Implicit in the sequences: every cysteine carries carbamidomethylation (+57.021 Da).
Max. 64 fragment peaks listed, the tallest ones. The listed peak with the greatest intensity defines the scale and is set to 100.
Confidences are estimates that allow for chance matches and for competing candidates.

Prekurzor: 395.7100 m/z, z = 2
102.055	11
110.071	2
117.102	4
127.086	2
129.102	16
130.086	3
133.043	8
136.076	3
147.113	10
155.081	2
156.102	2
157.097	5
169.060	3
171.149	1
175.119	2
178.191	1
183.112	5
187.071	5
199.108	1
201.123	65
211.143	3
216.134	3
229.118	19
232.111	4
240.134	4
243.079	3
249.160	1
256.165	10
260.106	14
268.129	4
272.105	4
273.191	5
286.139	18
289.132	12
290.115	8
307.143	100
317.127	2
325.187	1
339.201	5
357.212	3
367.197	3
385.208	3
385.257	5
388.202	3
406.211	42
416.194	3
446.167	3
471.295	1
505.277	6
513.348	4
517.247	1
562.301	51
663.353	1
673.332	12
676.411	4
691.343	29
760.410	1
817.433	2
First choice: VEGVVCK (prob. 99%)
Modified residues: only the fixed ones | Elemental formula: C33H59N9O11S | Backbone bonds with an ion: 6 of 6 | Observed mass: 789.405 Da
Ions assigned: 147.113 [y1] | 307.143 [y2] | 406.211 [y3] | 505.277 [y4] | 562.301 [y5] | 691.343 [y6] | 229.118 [b2] | 286.139 [b3] | 385.208 [b4] | 129.102 [y1-H2O] | 130.086 [y1-NH3] | 289.132 [y2-H2O] | 290.115 [y2-NH3] | 388.202 [y3-H2O] | 673.332 [y6-H2O] | 268.129 [b3-H2O] | 367.197 [b4-H2O] | 201.123 [a2] | 357.212 [a4] | 157.097 [GV internal] | 169.060 [EG-H2O internal] | 187.071 [EG internal] | 232.111 [VC-CO internal] | 256.165 [GVV internal] | 260.106 [VC internal] | 416.194 [GVVC internal] | 102.055 [imm(E)] | 133.043 [imm(C(cam))]

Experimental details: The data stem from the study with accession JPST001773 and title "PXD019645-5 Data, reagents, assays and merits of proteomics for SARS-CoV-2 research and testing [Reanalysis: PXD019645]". Enzymatic digestion was performed using trypsin. Which instrument? Orbitrap Fusion Lumos.